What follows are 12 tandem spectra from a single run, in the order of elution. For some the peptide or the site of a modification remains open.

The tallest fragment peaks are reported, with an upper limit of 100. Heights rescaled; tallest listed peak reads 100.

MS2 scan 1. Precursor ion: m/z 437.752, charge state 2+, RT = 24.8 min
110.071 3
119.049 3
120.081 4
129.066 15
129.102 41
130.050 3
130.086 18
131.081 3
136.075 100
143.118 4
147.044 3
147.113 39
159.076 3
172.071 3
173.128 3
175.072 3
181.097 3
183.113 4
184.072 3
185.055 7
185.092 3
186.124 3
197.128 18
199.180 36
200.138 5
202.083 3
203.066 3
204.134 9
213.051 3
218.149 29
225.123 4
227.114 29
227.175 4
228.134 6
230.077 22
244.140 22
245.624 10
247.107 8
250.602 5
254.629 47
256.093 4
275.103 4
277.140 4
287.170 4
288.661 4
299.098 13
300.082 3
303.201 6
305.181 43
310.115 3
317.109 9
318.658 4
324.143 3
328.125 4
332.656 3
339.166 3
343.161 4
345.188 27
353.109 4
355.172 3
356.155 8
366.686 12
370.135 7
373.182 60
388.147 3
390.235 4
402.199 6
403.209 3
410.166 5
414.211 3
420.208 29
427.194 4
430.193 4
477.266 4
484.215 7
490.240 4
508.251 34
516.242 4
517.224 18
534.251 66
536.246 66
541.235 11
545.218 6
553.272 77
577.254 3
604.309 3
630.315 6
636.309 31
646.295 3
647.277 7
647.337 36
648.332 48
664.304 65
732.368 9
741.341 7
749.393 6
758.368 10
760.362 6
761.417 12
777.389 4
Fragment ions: {"147.113": "y1", "204.134": "y2", "303.201": "y3", "390.235": "y4", "477.266": "y5", "648.332": "y7", "761.417": "y8", "227.175": "b2", "129.102": "y1-18", "130.086": "y1-17", "186.124": "y2-18", "630.315": "y7-18", "199.180": "a2"}
Peptide: IIGNSSVGK
Estimated confidence: 0.75
Other candidates: LIGNSSVGK, probability 0.15
The I/L forms fit the peaks equally well.

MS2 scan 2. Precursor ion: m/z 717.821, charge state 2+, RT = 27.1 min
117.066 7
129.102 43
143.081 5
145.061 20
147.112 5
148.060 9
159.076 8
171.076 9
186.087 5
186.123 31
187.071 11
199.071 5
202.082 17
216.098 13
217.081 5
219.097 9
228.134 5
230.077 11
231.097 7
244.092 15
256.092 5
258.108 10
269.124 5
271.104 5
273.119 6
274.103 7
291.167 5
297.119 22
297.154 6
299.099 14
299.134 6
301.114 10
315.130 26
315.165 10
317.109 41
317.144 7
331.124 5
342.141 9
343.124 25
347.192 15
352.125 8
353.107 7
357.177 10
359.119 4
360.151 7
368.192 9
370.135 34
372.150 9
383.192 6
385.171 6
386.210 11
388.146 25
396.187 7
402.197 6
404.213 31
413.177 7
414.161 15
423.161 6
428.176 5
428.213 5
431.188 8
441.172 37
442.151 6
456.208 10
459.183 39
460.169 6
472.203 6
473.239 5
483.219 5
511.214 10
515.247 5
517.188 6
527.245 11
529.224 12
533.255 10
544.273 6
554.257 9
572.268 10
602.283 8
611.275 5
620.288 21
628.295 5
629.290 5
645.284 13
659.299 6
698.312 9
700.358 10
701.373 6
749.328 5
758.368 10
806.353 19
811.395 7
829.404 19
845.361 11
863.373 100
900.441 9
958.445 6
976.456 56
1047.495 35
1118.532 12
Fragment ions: {"148.060": "y1", "219.097": "y2", "347.192": "y3", "404.213": "y4", "533.255": "y5", "620.288": "y6", "749.328": "y7", "806.353": "y8", "863.373": "y9", "976.456": "y10", "1047.495": "y11", "1118.532": "y12", "145.061": "b2", "202.082": "b3", "317.109": "b4", "388.146": "b5", "459.183": "b6", "572.268": "b7", "629.290": "b8", "515.247": "y5-18", "602.283": "y6-18", "845.361": "y9-18", "958.445": "y10-18", "299.099": "b4-18", "370.135": "b5-18", "441.172": "b6-18", "554.257": "b7-18", "611.275": "b8-18", "117.066": "a2", "360.151": "a5", "431.188": "a6", "544.273": "a7", "143.081": "int(AA)", "159.076": "int(DA-28)", "186.123": "int(GK)", "187.071": "int(DA)", "199.071": "int(ES-18)", "217.081": "int(ES)", "228.134": "int(LGG)", "230.077": "int(GGD)", "244.092": "int(GDA)", "256.092": "int(GES-18)", "258.108": "int(DAA)", "274.103": "int(GES)", "297.154": "int(EGK-18)", "301.114": "int(GGDA)", "315.130": "int(GDAA)", "315.165": "int(EGK)", "331.124": "int(GGES)", "357.177": "int(LGGE)", "402.197": "int(SEGK)"}
Peptide: SGGDAALGGESEGKAE
Estimated confidence: 0.99
Other candidates: none
Chemical formula: C56H91N17O27
Theoretical neutral mass: 1433.6270 Da
From protein: Sodium/potassium/calcium exchanger 1 (SLC24A1, Q28139)
Residues the ladder does not order: S1-G2

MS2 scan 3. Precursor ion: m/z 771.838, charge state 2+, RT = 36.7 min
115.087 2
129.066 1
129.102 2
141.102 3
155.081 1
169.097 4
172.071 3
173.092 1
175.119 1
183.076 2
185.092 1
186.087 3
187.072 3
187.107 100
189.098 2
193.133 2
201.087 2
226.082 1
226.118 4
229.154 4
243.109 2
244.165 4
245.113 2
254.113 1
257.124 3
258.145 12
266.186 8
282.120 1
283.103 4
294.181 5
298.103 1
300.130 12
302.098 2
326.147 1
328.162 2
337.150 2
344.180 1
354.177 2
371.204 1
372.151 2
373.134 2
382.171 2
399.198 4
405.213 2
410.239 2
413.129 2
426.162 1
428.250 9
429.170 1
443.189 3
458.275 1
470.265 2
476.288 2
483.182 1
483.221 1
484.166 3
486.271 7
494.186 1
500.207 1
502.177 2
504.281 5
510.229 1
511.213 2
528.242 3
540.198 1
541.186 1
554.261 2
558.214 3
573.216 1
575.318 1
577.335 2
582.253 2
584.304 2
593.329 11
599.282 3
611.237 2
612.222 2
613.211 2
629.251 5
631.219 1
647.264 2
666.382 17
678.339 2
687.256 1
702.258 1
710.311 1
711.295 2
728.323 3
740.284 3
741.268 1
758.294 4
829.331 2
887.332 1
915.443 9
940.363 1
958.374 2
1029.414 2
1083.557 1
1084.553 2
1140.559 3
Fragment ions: {"187.107": "y2", "258.145": "y3", "172.071": "b2", "300.130": "b3", "399.198": "b4", "528.242": "b5", "599.282": "b6", "728.323": "b7", "1029.414": "b10", "169.097": "y2-18", "282.120": "b3-18", "283.103": "b3-17", "382.171": "b4-17", "510.229": "b5-18", "511.213": "b5-17", "582.253": "b6-17", "710.311": "b7-18", "711.295": "b7-17", "371.204": "a4", "129.066": "int(AG)", "173.092": "int(EA-28)", "183.076": "int(EA-18)", "186.087": "int(GQ)", "187.072": "int(EG)", "201.087": "int(EA)", "243.109": "int(NQ)", "257.124": "int(AGQ)", "302.098": "int(GED)", "328.162": "int(AGQA)", "354.177": "int(GQAP)", "372.151": "int(DAGQ)", "373.134": "int(GEDA)"}
Peptide: GNQVEAEGEDAGQAPA
Estimated confidence: 0.99
Other candidates: none
Chemical formula: C61H95N19O28
Theoretical neutral mass: 1541.6594 Da
From protein: Peripherin-2 (PRPH2, P17810)
Residues the ladder does not order: G1-N2, G8-D10, A11-Q13, P15-A16

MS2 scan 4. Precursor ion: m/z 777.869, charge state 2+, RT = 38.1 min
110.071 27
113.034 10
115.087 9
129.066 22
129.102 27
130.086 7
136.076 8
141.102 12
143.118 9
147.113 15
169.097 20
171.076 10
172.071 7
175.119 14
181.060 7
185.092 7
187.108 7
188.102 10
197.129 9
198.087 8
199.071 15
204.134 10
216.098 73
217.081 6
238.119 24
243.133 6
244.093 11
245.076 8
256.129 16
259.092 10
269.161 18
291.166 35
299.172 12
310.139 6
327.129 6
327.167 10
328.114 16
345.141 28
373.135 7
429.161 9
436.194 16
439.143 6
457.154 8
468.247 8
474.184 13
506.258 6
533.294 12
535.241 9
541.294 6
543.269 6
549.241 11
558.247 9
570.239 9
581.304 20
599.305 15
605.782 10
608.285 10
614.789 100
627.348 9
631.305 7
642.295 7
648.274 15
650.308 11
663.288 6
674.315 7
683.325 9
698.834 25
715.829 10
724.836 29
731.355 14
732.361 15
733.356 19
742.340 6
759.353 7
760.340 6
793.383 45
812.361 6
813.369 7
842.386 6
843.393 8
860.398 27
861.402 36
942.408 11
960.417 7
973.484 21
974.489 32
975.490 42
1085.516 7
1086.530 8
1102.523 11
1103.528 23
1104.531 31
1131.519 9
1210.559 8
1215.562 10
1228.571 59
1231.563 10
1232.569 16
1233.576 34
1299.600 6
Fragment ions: {"269.161": "y2", "581.304": "y6", "793.383": "y8", "1131.519": "y12", "1228.571": "y13", "614.789": "y13^2", "1299.600": "y14", "650.308": "y14^2", "698.834": "y15^2", "256.129": "b3", "327.167": "b4", "1210.559": "y13-18", "605.782": "y13-18^2", "238.119": "b3-18", "299.172": "a4", "327.129": "int(DGPG)", "436.194": "int(PGSGH)", "110.071": "Imm-H"}
Peptide: ASPAPGSGHPDGPGTHL
Estimated confidence: 0.99
Other candidates: none
Chemical formula: C66H99N21O23
Theoretical neutral mass: 1553.7223 Da
From protein: Mitochondrial import receptor subunit TOM70 (TOMM70, Q08E34)
Residues the ladder does not order: A1-S2, G6-H9, P10-D11, G12-T15, H16-L17

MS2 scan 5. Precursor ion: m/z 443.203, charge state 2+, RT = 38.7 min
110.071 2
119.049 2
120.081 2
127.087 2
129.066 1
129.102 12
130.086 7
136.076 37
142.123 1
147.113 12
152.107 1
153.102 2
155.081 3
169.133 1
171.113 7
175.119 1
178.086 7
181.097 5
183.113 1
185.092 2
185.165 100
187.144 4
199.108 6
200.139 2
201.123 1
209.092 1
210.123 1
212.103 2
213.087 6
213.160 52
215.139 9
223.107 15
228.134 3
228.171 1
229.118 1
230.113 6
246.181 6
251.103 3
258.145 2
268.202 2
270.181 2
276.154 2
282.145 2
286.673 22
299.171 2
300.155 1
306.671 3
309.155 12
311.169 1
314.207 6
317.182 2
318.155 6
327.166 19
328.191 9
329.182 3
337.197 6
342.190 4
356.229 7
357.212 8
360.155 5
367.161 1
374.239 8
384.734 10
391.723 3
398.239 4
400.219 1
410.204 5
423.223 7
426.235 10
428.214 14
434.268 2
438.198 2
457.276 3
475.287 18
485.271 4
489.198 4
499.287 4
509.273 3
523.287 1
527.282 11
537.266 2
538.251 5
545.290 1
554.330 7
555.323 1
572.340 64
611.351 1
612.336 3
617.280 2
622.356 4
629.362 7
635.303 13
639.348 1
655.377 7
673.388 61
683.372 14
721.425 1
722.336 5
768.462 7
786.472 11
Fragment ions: {"147.113": "y1", "276.154": "y2", "423.223": "y3", "538.251": "y4", "635.303": "y5", "318.155": "y5^2", "722.336": "y6", "251.103": "b2", "129.102": "y1-18", "130.086": "y1-17", "258.145": "y2-18", "223.107": "a2", "120.081": "Imm-F", "136.076": "Imm-Y"}
Peptide: YSPDFEK
Estimated confidence: 0.90
Other candidates: none
Chemical formula: C41H56N8O14
Theoretical neutral mass: 884.3916 Da
Residues the ladder does not order: none

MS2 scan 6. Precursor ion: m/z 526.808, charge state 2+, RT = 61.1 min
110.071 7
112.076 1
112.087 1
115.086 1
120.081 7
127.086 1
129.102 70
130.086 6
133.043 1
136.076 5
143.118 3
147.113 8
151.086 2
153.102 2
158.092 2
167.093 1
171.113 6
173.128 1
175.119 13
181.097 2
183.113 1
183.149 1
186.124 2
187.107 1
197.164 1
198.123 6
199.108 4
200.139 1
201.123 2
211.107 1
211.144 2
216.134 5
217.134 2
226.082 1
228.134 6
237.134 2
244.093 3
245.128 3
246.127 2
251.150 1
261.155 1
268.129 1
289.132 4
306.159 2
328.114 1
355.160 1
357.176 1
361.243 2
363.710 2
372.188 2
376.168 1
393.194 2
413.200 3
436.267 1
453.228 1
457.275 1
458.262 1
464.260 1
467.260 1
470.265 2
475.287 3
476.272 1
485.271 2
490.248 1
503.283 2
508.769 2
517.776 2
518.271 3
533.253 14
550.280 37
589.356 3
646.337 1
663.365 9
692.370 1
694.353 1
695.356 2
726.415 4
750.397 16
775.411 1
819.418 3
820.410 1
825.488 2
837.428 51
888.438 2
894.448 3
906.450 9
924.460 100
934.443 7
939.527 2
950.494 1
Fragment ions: {"147.113": "y1", "361.243": "y3", "476.272": "y4", "589.356": "y5", "726.415": "y6", "363.710": "y6^2", "825.488": "y7", "939.527": "y8", "470.265": "y8^2", "228.134": "b2", "464.260": "b4", "692.370": "b6", "129.102": "y1-18", "130.086": "y1-17", "458.262": "y4-18", "211.107": "b2-17", "775.411": "b7-18", "200.139": "a2", "436.267": "a4", "110.071": "Imm-H"}
Peptide: INVHLDTLK
Estimated confidence: 0.90
Other candidates: none
Chemical formula: C47H81N13O14
Theoretical neutral mass: 1051.6026 Da
From protein: Cyclic nucleotide-gated channel alpha-1 (CNGA1, Q00194)
Residues the ladder does not order: T7-L8

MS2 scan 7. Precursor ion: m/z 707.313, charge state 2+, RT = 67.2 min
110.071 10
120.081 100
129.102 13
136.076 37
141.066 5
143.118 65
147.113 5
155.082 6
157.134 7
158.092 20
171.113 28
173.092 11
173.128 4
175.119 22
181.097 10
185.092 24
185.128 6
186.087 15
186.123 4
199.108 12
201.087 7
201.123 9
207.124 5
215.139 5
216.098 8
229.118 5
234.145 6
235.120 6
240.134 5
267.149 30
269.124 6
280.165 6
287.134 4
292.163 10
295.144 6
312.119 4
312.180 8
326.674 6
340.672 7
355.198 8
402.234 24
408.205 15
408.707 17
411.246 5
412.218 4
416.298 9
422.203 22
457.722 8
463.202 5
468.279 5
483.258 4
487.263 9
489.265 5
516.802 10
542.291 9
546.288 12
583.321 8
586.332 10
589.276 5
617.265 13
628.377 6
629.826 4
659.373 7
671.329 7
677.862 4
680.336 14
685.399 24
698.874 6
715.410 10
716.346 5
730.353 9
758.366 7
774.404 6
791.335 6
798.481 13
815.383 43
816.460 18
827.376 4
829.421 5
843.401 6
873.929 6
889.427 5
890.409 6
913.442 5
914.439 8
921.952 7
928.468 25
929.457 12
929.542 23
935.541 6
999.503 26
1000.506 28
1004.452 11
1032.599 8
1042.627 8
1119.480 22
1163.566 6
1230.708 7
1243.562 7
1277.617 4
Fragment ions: {"147.113": "y1", "234.145": "y2", "402.234": "y4", "489.265": "y5", "546.288": "y6", "659.373": "y7", "774.404": "y8", "889.427": "y9", "1004.452": "y10", "1119.480": "y11", "295.144": "b2", "129.102": "y1-18", "267.149": "a2", "355.198": "int(LGSP)", "120.081": "Imm-F"}
Peptide: FFDDDDLGSPASK
Estimated confidence: 0.99
Other candidates: none
Chemical formula: C62H88N14O24
Theoretical neutral mass: 1412.6096 Da
From protein: RP1 like 1 (RP1L1, E1BN32)
Residues the ladder does not order: P10-A11

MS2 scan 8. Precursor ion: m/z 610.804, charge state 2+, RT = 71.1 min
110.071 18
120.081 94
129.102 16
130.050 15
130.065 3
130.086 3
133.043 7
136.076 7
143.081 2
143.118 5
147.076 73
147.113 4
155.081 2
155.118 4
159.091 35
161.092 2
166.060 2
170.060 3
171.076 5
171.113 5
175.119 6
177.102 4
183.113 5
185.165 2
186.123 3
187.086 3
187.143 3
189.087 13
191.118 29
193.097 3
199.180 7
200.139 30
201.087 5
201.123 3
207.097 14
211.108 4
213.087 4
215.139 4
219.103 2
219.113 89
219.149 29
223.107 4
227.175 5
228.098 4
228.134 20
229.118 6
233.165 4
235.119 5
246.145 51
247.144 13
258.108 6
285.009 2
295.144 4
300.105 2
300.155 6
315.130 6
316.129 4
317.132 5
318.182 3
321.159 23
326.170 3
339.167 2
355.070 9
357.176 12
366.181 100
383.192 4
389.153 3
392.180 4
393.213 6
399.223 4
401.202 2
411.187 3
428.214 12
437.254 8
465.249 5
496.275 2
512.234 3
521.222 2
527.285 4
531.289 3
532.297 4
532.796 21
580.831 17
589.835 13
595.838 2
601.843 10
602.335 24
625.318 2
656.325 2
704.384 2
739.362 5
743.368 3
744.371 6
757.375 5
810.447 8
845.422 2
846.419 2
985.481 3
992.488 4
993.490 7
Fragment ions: {"207.097": "y2", "228.134": "b2", "357.176": "b3", "428.214": "b4", "527.285": "b5", "656.325": "b6", "757.375": "b7", "189.087": "y2-18", "846.419": "y9-18", "211.108": "b2-17", "339.167": "b3-18", "411.187": "b4-17", "739.362": "b7-18", "200.139": "a2"}
Peptide: NLEAVETLGSTS
Estimated confidence: 0.90
Other candidates: none
Chemical formula: C50H85N13O22
Theoretical neutral mass: 1219.5932 Da
Residues the ladder does not order: N1-L2, L8-S10, T11-S12

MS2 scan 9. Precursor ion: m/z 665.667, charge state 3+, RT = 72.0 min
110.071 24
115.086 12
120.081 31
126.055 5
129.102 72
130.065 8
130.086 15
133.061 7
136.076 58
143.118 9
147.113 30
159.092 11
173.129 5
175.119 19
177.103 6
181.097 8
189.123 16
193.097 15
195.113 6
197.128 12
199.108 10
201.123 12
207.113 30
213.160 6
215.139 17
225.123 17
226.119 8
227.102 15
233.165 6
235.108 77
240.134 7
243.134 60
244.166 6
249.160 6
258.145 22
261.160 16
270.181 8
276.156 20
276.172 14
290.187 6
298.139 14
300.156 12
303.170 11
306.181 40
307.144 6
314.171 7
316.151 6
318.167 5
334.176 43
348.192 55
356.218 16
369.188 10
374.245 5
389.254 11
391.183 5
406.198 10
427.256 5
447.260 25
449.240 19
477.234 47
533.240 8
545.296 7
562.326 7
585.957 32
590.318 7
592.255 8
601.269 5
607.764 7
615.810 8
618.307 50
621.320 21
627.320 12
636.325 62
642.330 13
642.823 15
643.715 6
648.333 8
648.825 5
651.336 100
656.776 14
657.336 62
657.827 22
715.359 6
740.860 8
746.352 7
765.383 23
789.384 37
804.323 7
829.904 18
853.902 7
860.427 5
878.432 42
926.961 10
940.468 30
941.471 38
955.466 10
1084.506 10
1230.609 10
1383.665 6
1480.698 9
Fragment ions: {"147.113": "y1", "276.156": "y2", "391.183": "y3", "1230.609": "y10", "615.810": "y10^2", "829.904": "y14^2", "878.432": "y15^2", "585.957": "y15^3", "926.961": "y16^2", "618.307": "y16^3", "240.134": "b3", "765.383": "b8", "860.427": "b16^2", "129.102": "y1-18", "130.086": "y1-17", "258.145": "y2-18", "115.086": "a2", "298.139": "int(PEA)", "300.156": "int(EAV)", "159.092": "Imm-W"}
Peptide: AAPPEAVEPVRDVSWDEK
Estimated confidence: 0.90
Other candidates: none
Chemical formula: C88H135N23O30
Theoretical neutral mass: 1993.9745 Da
From protein: G protein regulated inducer of neurite outgrowth 1 (GPRIN1, F1N748)
Residues the ladder does not order: E5-E8, P9-W15

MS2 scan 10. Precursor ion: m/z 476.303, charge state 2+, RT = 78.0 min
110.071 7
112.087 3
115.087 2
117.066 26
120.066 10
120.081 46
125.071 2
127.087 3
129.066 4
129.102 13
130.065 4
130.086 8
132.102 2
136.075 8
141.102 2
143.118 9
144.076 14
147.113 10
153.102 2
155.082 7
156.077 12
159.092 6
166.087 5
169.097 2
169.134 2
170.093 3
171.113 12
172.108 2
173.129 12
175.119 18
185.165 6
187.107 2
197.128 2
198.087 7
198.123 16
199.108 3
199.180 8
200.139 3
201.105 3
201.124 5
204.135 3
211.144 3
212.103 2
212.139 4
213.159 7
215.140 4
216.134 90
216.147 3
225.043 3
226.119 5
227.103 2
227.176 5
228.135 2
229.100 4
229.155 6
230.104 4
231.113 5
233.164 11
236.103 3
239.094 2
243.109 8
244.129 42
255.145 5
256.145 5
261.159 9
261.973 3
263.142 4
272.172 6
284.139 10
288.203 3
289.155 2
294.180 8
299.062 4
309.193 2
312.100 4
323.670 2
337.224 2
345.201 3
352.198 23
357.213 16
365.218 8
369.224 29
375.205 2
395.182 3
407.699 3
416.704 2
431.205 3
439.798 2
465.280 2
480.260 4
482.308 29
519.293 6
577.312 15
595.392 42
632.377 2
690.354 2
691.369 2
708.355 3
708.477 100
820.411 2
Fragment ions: {"175.119": "y1", "272.172": "y2", "369.224": "y3", "482.308": "y4", "595.392": "y5", "708.477": "y6", "244.129": "b2", "357.213": "b3", "255.145": "y2-17", "352.198": "y3-17", "465.280": "y4-17", "226.119": "b2-18", "117.066": "a1", "216.134": "a2", "185.165": "int(VL-28)", "199.180": "int(LI-28)", "211.144": "int(LP)", "213.159": "int(VL)", "227.176": "int(LI)", "112.087": "Imm-R-17"}
Peptide: [Carbamidomethyl]-SVLILPPR
Estimated confidence: 0.70
Other candidates: something else, probability 0.30

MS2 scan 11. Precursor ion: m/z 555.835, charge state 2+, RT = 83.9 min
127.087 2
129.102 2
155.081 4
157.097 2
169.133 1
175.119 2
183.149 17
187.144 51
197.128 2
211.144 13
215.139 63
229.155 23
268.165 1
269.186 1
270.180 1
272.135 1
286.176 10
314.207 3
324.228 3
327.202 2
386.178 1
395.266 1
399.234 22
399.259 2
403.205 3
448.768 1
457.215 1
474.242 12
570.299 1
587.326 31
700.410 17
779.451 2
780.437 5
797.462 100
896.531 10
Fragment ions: {"175.119": "y1", "403.205": "y3", "474.242": "y4", "587.326": "y5", "700.410": "y6", "797.462": "y7", "399.234": "y7^2", "896.531": "y8", "448.768": "y8^2", "215.139": "b2", "314.207": "b3", "272.135": "y2-17", "386.178": "y3-17", "457.215": "y4-17", "570.299": "y5-17", "780.437": "y7-17", "197.128": "b2-18", "187.144": "a2", "183.149": "int(PL-28)", "211.144": "int(PL)", "324.228": "int(PLL)", "395.266": "int(PLLA)"}
Peptide: TLVPLLANNR
Estimated confidence: 0.99
Other candidates: none
Chemical formula: C49H87N15O14
Theoretical neutral mass: 1109.6557 Da
From protein: S-arrestin (SAG, P08168)
Residues the ladder does not order: T1-L2

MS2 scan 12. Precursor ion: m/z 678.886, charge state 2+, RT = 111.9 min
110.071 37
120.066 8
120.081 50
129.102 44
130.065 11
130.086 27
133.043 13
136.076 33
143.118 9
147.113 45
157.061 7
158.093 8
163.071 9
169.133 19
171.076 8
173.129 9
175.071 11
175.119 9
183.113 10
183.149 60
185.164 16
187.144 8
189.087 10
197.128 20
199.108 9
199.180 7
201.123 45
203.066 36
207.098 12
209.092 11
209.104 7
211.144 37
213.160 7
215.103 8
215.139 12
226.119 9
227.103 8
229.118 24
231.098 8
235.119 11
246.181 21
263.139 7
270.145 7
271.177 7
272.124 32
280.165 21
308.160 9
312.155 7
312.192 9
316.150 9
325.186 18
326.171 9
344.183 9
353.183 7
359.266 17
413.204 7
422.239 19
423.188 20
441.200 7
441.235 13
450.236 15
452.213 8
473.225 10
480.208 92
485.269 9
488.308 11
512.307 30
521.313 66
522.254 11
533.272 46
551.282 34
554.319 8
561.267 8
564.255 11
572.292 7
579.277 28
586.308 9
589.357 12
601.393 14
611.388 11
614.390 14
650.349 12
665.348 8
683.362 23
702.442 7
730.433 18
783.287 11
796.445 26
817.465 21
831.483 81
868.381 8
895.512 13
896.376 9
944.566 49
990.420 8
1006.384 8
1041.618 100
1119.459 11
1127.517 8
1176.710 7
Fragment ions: {"147.113": "y1", "246.181": "y2", "359.266": "y3", "488.308": "y4", "601.393": "y5", "730.433": "y6", "831.483": "y7", "944.566": "y8", "1041.618": "y9", "521.313": "y9^2", "203.066": "b2", "316.150": "b3", "413.204": "b4", "129.102": "y1-18", "130.086": "y1-17", "512.307": "y9-18^2", "175.071": "a2", "312.192": "int(PLT)", "326.171": "int(DLP)", "344.183": "int(LTE)", "441.235": "int(PLTE)", "473.225": "int(TELE)", "554.319": "int(PLTEL)", "683.362": "int(PLTELE)"}
Peptide: SDLPLTELELVK
Estimated confidence: 0.99
Other candidates: none
Chemical formula: C61H105N13O21
Theoretical neutral mass: 1355.7548 Da
From protein: Rod cGMP-specific 3',5'-cyclic phosphodiesterase subunit alpha (PDE6A, P11541)
Residues the ladder does not order: S1-D2

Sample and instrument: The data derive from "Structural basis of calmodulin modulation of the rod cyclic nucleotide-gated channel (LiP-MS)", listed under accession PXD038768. Derived from Bos taurus. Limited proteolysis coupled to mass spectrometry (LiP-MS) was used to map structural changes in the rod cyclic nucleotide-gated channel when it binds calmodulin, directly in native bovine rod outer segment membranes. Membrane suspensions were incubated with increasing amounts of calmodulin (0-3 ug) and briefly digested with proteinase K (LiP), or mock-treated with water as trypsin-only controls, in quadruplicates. Proteins were proteolysed with trypsin. The fragmentation method was HCD, and the measurements were made on Orbitrap Exploris 480.